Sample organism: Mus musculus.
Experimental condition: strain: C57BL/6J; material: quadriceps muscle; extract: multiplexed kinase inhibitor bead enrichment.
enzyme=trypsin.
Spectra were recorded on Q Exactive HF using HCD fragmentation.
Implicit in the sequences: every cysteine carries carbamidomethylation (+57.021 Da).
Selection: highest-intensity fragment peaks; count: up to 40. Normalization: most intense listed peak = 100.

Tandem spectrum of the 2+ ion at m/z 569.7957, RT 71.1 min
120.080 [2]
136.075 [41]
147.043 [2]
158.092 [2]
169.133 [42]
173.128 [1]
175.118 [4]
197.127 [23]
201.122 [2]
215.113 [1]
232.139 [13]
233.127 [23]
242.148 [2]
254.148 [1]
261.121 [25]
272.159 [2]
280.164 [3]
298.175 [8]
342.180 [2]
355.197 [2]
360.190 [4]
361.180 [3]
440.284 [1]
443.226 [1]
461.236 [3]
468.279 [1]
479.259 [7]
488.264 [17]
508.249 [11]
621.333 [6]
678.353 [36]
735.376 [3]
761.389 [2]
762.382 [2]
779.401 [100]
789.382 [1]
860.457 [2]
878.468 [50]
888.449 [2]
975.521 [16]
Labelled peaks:
- immonium F, 120.080
- immonium Y, 136.075
- y1-17, 158.092
- int. PV-28, 169.133
- int. VT-28, 173.128
- y1, 175.118
- int. PV, 197.127
- int. VT, 201.122
- y2-17, 215.113
- y2, 232.139
- a2, 233.127
- int. TGL-18, 254.148
- b2, 261.121
- int. TGL, 272.159
- int. PVT-18, 280.164
- int. PVT, 298.175
- b3-18, 342.180
- int. PVTG, 355.197
- b3, 360.190
- y3, 361.180
- b4-18, 443.226
- b4, 461.236
- int. PVTGL, 468.279
- y9-18^2, 479.259
- y9^2, 488.264
- y4, 508.249
- y5, 621.333
- y6, 678.353
- y7-18, 761.389
- y7-17, 762.382
- y7, 779.401
- y8-18, 860.457
- y8, 878.468
- y9, 975.521
Candidate sequences:
1. YPVTGLFEGR, almost certain
PTMs: none; Error: -4.4 ppm; Matched intensity: 98%; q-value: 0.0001; Organism: Mus musculus